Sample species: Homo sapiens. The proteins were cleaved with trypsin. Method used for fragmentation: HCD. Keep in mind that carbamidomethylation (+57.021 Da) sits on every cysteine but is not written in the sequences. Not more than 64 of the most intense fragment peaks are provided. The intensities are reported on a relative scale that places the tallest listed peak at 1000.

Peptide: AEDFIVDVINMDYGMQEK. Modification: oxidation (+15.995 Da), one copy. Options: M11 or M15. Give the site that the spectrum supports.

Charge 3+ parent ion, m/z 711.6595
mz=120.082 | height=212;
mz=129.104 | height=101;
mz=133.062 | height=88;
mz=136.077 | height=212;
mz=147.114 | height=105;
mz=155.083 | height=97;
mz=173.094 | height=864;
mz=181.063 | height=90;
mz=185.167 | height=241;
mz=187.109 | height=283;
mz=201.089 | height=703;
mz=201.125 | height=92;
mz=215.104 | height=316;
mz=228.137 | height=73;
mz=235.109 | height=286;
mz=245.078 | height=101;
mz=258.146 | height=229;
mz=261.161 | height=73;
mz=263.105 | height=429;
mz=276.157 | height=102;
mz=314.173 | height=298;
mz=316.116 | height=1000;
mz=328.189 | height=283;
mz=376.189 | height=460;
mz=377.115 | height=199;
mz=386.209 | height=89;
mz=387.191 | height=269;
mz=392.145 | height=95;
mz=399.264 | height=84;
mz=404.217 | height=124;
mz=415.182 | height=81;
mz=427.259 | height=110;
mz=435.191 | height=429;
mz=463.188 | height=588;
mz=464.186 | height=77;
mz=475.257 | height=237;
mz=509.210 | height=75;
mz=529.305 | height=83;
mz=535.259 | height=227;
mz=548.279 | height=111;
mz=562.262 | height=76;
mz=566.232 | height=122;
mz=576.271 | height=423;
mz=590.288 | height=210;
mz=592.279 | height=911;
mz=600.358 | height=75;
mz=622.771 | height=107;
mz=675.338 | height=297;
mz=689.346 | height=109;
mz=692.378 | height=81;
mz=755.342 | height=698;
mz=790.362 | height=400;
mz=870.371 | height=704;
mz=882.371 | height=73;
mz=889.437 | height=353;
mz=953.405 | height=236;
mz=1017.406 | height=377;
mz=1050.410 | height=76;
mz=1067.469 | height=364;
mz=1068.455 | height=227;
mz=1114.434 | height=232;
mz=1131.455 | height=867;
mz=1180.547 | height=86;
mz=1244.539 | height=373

The site is M11, and the peptide is written AEDFIVDVINM[Oxidation]DYGMQEK. The ions y5+ at 592.279, y6+ at 755.342 and y7+ at 870.371 fit M11 and not M15.

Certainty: 99%
Peak identities:
| m/z | ion |
|---|---|
| 147.114 | y1+ |
| 276.157 | y2+ |
| 404.217 | y3+ |
| 535.259 | y4+ |
| 592.279 | y5+ |
| 755.342 | y6+ |
| 870.371 | y7+ |
| 1017.406 | y8+ |
| 509.210 | y8++ |
| 1131.455 | y9+ |
| 566.232 | y9++ |
| 1244.539 | y10+ |
| 622.771 | y10++ |
| 201.089 | b2+ |
| 316.116 | b3+ |
| 463.188 | b4+ |
| 576.271 | b5+ |
| 675.338 | b6+ |
| 790.362 | b7+ |
| 889.437 | b8+ |
| 129.104 | y1-H2O+ |
| 258.146 | y2-H2O+ |
| 386.209 | y3-H2O+ |
| 387.191 | y3-NH3+ |
| 953.405 | y8-CH4SO+ |
| 1114.434 | y9-NH3+ |
| 1180.547 | y10-CH4SO+ |
| 173.094 | a2+ |
| 435.191 | a4+ |
| 548.279 | a5+ |
| 187.109 | internal VD-CO |
| 215.104 | internal VD |
| 228.137 | internal IN |
| 235.109 | internal DF-CO |
| 245.078 | internal ED |
| 261.161 | internal FI |
| 263.105 | internal DF |
| 314.173 | internal VDV |
| 328.189 | internal IVD |
| 376.189 | internal DFI |
| 377.115 | internal NM[Oxidation]D |
| 392.145 | internal EDF |
| 427.259 | internal IVDV |
| 475.257 | internal DFIV |
| 120.082 | Imm-F |
| 136.077 | Imm-Y |